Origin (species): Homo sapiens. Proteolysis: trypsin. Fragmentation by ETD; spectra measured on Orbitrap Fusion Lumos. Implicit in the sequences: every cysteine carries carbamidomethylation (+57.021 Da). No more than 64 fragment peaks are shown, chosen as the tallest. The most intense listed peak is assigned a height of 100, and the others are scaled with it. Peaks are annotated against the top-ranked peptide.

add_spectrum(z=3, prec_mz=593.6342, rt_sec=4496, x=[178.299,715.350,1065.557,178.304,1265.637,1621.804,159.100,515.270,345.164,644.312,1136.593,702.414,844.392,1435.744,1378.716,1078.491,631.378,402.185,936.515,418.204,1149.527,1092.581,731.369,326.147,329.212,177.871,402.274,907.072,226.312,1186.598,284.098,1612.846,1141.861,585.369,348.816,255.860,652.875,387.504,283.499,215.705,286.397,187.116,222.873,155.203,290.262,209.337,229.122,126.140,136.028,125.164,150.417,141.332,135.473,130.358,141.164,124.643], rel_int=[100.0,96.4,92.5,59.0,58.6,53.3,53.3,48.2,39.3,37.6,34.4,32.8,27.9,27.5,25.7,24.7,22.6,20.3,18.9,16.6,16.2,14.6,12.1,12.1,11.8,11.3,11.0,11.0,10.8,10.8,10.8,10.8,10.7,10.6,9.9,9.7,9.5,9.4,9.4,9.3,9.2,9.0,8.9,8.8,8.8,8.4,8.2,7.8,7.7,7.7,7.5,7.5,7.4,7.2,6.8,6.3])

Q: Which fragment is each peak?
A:
y4 418.20
y7 731.37
z1 159.10
z3 345.16
z4 402.19
z5 515.27
z6 644.31
z7 715.35
z8 844.39
z10 1078.49
z11 1149.53
c6 631.38
c7 702.41
c9 936.52
c10 1065.56
c11 1136.59
c12 1265.64
c13 1378.72
c14 1435.74
c16 1621.80

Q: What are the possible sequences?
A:
1. EVSGIKAAYEAELGDAR: 0.99